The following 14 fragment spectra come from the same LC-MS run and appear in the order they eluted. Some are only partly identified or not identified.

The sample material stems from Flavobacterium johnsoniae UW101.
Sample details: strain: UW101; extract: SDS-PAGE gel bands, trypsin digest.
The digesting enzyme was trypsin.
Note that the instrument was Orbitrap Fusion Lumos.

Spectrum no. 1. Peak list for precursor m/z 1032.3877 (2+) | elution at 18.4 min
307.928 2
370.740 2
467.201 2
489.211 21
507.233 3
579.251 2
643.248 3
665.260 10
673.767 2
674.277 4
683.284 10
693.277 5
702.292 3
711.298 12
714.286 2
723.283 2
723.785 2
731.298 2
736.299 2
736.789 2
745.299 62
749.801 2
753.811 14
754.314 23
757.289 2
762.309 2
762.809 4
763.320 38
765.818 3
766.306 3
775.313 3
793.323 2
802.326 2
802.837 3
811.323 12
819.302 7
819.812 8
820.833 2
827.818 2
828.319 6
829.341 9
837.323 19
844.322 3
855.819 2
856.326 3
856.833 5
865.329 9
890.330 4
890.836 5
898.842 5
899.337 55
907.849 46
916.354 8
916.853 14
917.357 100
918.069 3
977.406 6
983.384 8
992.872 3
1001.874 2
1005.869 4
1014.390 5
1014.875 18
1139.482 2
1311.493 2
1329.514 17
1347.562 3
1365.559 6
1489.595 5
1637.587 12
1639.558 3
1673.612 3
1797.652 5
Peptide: no peptide assigned

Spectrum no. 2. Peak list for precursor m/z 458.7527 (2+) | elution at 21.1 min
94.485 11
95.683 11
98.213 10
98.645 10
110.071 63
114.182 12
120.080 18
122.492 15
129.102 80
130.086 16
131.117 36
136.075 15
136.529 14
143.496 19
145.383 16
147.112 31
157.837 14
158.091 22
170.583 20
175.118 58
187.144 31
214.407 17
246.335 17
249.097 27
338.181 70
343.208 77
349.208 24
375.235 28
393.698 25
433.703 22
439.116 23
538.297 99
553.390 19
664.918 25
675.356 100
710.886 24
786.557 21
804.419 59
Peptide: IQHYISR
Confidence: 75%
Fragment ions: 175.12: y1; 375.24: y3; 538.30: y4; 675.36: y5; 338.18: y5 2+; 158.09: y1-NH3; 393.70: y6-NH3 2+; 110.07: immonium H; 136.08: immonium Y

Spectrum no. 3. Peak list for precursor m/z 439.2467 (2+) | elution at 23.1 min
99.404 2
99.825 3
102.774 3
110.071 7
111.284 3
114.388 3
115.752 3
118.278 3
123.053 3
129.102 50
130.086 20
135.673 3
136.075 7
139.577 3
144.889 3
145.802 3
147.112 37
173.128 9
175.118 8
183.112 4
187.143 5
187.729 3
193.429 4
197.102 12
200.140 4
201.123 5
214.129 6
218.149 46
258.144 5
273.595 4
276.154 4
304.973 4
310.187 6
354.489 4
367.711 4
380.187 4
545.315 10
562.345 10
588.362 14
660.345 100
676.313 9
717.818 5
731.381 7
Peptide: GRLFADAK
Confidence: 75%
Fragment ions: 147.11: y1; 218.15: y2; 214.13: b2; 545.32: b5; 660.35: b6; 731.38: b7; 129.10: y1-H2O; 130.09: y1-NH3; 200.14: y2-H2O; 201.12: y2-NH3; 197.10: b2-NH3; 310.19: b3-NH3

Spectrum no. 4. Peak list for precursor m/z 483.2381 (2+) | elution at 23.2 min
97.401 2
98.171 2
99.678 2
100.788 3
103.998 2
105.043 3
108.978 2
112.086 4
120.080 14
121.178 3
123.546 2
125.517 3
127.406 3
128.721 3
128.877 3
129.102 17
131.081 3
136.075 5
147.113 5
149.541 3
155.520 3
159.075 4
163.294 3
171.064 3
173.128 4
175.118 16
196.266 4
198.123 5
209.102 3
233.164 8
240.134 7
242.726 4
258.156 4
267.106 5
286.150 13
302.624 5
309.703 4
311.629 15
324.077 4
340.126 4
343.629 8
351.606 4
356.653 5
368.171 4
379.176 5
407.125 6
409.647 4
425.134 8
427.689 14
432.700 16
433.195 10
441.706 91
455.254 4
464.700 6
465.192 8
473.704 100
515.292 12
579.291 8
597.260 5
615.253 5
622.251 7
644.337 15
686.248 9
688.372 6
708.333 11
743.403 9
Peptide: GTVESIGM(+15.99)R
Confidence: 90%
Formula: C38H68N12O15S | Protein match: MscS Mechanosensitive ion channel (Fjoh_3200, A5FF02)
Fragment ions: 175.12: y1; 379.18: y3; 579.29: y5; 708.33: y6; 159.08: b2; 258.16: y2-CH4SO; 515.29: y5-CH4SO; 644.34: y6-CH4SO; 743.40: y7-CH4SO; 240.13: b3-H2O; 131.08: a2; 112.09: immonium R-NH3

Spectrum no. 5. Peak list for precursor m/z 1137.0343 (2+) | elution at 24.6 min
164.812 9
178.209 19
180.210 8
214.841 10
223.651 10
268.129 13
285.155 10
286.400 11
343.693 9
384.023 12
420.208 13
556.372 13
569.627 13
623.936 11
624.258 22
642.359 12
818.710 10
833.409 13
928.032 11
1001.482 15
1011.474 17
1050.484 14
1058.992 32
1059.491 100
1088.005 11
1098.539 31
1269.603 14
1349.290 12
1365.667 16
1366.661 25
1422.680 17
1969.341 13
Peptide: no reliable match

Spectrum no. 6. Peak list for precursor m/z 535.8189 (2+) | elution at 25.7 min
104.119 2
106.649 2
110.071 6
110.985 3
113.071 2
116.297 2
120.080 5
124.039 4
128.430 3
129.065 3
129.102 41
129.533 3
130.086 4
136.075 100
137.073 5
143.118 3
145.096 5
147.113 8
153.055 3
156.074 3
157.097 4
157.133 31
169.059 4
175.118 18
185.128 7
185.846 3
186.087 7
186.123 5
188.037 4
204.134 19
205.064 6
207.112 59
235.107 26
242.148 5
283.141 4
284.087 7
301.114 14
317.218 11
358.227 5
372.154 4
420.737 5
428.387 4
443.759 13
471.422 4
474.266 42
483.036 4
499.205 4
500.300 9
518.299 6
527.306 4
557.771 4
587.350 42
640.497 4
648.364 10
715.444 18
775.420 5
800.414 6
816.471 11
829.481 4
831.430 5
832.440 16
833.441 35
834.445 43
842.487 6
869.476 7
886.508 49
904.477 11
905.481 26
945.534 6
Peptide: ALGNKLGIER
Confidence: 98%
Formula: C46H83N15O14 | Protein match: Histidine biosynthesis bifunctional protein HisB (hisB, A5FFX9)
Fragment ions: 175.12: y1; 474.27: y4; 587.35: y5; 715.44: y6; 358.23: y6 2+; 829.48: y7; 886.51: y8; 443.76: y8 2+; 500.30: y9 2+; 185.13: b2; 242.15: b3; 869.48: y8-NH3; 157.13: a2; 527.31: p-NH3 2+

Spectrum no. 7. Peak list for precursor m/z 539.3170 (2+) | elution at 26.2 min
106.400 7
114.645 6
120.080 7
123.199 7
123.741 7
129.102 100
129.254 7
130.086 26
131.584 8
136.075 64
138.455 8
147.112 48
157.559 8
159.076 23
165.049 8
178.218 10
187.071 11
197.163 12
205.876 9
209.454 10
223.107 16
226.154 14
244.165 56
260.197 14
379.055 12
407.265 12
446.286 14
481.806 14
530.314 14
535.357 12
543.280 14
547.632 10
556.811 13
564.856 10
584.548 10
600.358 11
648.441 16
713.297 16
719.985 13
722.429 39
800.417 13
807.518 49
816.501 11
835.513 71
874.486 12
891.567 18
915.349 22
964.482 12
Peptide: DADKIKFLK
Confidence: 98%
Formula: C50H84N12O14 | Protein match: Peptidase family U32 (Fjoh_1744, A5FJ37)
Fragment ions: 147.11: y1; 260.20: y2; 407.27: y3; 535.36: y4; 648.44: y5; 891.57: y7; 446.29: y7 2+; 481.81: y8 2+; 187.07: b2; 543.28: b5; 129.10: y1-H2O; 130.09: y1-NH3; 800.42: b7-H2O; 159.08: a2; 530.31: p-H2O 2+; 120.08: immonium F

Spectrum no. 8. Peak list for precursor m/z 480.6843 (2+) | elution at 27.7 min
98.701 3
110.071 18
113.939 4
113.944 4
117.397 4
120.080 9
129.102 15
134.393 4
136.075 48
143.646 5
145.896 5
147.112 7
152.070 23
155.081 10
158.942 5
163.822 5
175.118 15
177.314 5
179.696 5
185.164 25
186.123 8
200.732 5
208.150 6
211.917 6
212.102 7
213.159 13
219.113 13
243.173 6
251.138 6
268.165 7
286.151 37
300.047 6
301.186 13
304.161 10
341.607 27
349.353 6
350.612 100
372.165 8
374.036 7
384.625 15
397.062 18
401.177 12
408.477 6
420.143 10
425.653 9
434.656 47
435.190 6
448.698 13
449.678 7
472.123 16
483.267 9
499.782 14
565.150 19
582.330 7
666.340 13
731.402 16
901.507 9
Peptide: no confident match

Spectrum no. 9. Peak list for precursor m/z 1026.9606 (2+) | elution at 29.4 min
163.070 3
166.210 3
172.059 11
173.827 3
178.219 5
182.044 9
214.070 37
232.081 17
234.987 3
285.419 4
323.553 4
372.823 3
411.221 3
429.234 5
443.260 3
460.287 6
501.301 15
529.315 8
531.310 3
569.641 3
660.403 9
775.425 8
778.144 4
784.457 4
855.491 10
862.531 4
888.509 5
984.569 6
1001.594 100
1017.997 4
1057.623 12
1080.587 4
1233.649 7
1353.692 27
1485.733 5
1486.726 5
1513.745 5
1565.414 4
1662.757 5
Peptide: no confident match

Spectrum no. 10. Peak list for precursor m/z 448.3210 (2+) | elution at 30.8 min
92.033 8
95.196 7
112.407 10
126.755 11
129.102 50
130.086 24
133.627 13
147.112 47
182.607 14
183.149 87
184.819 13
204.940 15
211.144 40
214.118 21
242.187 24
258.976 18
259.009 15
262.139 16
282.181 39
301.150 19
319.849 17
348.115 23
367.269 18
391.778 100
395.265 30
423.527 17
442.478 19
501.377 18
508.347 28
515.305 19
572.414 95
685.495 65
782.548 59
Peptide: IPLALLKK
Confidence: 95%
Formula: C44H82N10O9 | Protein match: Hypothetical lipoprotein (Fjoh_2845, A5FG02)
Fragment ions: 147.11: y1; 501.38: y4; 572.41: y5; 685.50: y6; 782.55: y7; 391.78: y7 2+; 211.14: b2; 395.27: b4; 508.35: b5; 129.10: y1-H2O; 130.09: y1-NH3; 183.15: a2; 367.27: a4; 242.19: int. LK; 282.18: int. PLA

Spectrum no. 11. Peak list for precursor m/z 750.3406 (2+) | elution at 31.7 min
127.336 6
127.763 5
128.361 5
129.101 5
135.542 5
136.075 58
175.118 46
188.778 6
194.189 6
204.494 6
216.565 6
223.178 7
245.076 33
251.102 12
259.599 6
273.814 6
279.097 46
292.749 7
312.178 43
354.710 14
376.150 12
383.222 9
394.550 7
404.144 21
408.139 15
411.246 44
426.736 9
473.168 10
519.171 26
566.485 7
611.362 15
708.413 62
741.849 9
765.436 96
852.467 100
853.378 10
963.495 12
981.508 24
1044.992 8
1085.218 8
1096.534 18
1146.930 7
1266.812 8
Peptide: no peptide assigned

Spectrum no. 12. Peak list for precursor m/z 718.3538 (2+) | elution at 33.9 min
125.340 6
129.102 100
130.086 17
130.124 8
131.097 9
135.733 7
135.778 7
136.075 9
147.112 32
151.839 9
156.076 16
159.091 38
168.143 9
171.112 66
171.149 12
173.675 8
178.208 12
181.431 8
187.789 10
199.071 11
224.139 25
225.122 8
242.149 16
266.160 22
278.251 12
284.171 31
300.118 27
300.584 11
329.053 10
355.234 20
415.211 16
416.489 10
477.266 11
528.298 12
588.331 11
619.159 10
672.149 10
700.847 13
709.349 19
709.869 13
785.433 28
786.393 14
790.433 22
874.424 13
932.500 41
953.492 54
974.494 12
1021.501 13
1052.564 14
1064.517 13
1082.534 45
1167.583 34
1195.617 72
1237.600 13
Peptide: ESTWFKELMHK
Confidence: 98%
Formula: C66H98N16O18S | Protein match: Cytochrome c, class I (Fjoh_2538, A5FGW1)
Fragment ions: 147.11: y1; 284.17: y2; 415.21: y3; 528.30: y4; 785.43: y6; 932.50: y7; 1021.50: b8; 129.10: y1-H2O; 130.09: y1-NH3; 266.16: y2-H2O; 199.07: b2-H2O; 300.12: b3-H2O; 709.35: p-H2O 2+; 159.09: immonium W

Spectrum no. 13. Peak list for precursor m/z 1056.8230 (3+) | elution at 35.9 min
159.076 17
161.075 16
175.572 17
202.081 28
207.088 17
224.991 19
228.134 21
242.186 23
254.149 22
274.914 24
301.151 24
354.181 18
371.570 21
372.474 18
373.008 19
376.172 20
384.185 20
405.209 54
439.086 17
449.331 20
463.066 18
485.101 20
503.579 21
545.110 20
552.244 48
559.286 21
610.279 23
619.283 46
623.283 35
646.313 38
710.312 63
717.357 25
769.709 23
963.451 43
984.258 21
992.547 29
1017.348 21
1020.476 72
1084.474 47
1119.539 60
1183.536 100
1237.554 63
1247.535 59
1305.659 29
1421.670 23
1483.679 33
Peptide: none found

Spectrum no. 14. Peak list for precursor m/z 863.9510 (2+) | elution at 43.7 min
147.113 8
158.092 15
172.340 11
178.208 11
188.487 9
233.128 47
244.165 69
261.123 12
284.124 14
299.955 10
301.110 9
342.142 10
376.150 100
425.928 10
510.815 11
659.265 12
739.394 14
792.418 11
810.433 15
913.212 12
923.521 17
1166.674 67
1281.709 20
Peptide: NAPYDPADIQLTAIPK
Confidence: 90%
Formula: C78H123N19O25 | Protein match: TonB-dependent receptor, plug (Fjoh_3092, A5FFB9)
Fragment ions: 147.11: y1; 244.17: y2; 1166.67: y11; 1281.71: y12; 158.09: a2; 284.12: int. DPA; 376.15: int. PYD; 659.27: int. PYDPAD